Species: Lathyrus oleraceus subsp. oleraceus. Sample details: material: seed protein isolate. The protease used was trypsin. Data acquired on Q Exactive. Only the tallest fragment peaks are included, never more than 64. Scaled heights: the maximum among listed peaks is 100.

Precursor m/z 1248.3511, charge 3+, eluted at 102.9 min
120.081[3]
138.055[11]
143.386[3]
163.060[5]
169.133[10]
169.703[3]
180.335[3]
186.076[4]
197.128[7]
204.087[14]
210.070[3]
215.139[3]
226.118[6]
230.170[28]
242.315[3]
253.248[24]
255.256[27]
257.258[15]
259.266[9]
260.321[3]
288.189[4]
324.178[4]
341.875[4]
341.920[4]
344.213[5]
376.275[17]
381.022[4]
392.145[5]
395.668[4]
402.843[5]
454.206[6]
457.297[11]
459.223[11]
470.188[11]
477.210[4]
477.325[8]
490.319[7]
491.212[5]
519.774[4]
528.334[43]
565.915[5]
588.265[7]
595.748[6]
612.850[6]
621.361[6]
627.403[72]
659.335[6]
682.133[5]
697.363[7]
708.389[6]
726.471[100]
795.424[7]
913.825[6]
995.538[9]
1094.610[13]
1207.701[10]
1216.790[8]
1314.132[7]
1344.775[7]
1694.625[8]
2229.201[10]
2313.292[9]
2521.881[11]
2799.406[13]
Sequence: [TMT6plex]-NLAVVPQGGNTGLVGGSVPVFDEVIVSLSSMNK[TMT6plex]
Confidence in the match: 90%
Mods: a TMT 6/10/11-plex tag on the N-terminus and a TMT 6/10/11-plex tag on K33 | Elemental formula: C160[13C]8H278N40[15N]2O51S | Theoretical neutral mass: 3742.0381 Da | Error: -1.8 ppm | Explained intensity: 57% | Source protein: D-2-hydroxyglutarate dehydrogenase (KIW84_024547, A0A9D5BCG0) | Location: 179-211 | Organism: Pisum sativum | Neutral mass: 3742.031 Da | Stretches of unproven order: P6-V24, S27-L28
Fragment ions:
ion	m/z
imm. F	120.081
internal-VP-CO	169.133
internal-VP	197.128
internal-PQ	226.118
cleaved tag	230.170
b1	344.213
y1	376.275
internal-FDE	392.145
internal-PQGGN	454.206
b2	457.297
internal-PVFD	459.223
y2	490.319
internal-VFDE	491.212
b3	528.334
internal-PVFDE	588.265
y3	621.361
b4	627.403
y4	708.389
b5	726.471
y5	795.424
y7	995.538
y8	1094.610
y9	1207.701